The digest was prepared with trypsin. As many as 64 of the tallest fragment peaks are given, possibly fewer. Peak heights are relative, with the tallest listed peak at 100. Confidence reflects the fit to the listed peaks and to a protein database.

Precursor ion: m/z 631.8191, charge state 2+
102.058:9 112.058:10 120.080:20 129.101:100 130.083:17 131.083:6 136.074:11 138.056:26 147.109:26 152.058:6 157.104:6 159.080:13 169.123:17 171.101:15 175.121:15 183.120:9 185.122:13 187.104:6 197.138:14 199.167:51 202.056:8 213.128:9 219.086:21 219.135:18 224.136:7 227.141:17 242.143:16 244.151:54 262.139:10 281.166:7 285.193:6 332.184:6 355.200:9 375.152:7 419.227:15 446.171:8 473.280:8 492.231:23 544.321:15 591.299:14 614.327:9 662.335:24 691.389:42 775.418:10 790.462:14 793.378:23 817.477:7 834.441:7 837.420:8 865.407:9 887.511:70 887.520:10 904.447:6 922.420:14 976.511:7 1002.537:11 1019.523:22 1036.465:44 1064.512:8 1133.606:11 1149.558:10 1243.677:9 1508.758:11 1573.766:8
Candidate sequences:
- LLNEMAVTEDK	near certain
PTMs: none
Formula: C53H91N13O20S
Matched intensity: 25%
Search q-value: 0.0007
Order not shown by the fragments: T8-E9, D10-K11
Assigned peaks:
102.058 9 ?
112.058 10 ?
120.080 20 ?
129.101 100 y1-H2O
130.083 17 ?
131.083 6 ?
136.074 11 ?
138.056 26 ?
147.109 26 ?
152.058 6 ?
157.104 6 ?
159.080 13 ?
169.123 17 ?
171.101 15 ?
175.121 15 ?
183.120 9 ?
185.122 13 ?
187.104 6 ?
197.138 14 ?
199.167 51 ?
202.056 8 ?
213.128 9 ?
219.086 21 ?
219.135 18 ?
224.136 7 ?
227.141 17 ?
242.143 16 ?
244.151 54 ?
262.139 10 y2
281.166 7 ?
285.193 6 ?
332.184 6 ?
355.200 9 ?
375.152 7 ?
419.227 15 ?
446.171 8 ?
473.280 8 ?
492.231 23 y4
544.321 15 ?
591.299 14 y5
614.327 9 ?
662.335 24 y6
691.389 42 ?
775.418 10 ?
790.462 14 ?
793.378 23 y7
817.477 7 ?
834.441 7 ?
837.420 8 ?
865.407 9 ?
887.511 70 ?
887.520 10 ?
904.447 6 ?
922.420 14 y8
976.511 7 ?
1002.537 11 ?
1019.523 22 ?
1036.465 44 y9
1064.512 8 ?
1133.606 11 ?
1149.558 10 y10
1243.677 9 ?
1508.758 11 ?
1573.766 8 ?